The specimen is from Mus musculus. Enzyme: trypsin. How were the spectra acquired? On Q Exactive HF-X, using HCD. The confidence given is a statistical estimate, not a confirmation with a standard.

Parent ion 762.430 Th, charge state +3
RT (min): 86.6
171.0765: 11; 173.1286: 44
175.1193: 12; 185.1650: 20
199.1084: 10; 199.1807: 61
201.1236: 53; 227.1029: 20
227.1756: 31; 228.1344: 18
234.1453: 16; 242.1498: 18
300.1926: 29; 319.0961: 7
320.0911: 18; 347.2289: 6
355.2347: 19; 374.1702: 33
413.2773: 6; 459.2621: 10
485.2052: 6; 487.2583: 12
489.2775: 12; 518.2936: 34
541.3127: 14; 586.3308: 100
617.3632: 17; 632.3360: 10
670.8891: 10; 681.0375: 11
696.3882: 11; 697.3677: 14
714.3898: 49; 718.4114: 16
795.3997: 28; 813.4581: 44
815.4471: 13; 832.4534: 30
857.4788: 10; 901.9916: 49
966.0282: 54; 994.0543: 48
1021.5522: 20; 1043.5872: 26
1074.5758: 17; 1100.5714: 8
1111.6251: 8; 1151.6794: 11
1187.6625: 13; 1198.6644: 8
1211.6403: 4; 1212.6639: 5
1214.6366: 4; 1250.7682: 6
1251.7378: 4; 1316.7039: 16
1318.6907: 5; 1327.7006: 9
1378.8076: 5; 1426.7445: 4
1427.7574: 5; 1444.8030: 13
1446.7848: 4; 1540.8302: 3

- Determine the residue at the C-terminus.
  Lysine (K)

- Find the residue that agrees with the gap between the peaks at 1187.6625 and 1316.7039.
  The step is 129.0414; glutamate (E) has residue mass 129.0426 and matches it.

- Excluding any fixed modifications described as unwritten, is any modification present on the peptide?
  None.

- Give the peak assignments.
  m/z 199.18: a2
m/z 227.18: b2
m/z 234.15: y2
m/z 347.23: y3
m/z 355.23: b3
m/z 374.17: internal PEF
m/z 487.26: internal PEFI
m/z 518.29: y5
m/z 617.36: y6
m/z 714.39: y13-NH3++
m/z 718.41: y7
m/z 832.45: y8
m/z 966.03: y17++
m/z 1021.55: y18-NH3++
m/z 1074.58: y10
m/z 1187.66: y11
m/z 1316.70: y12
m/z 1444.80: y13

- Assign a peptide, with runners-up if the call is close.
  1. LLQPEFIKELELNTVGNLSK [near certain, 99%]

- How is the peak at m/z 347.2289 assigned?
  The ion y3 gives the peak at m/z 347.2289; it corresponds to the last 3 residues (LSK), charge 1+.

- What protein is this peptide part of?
  PRAME like 30 (Pramel30, L7MU96), residues 199 to 218 (shared; other genes: 1).

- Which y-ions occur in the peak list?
  y2, y3, y5, y6, y7, y8, y10, y11, y12, y13 and y17.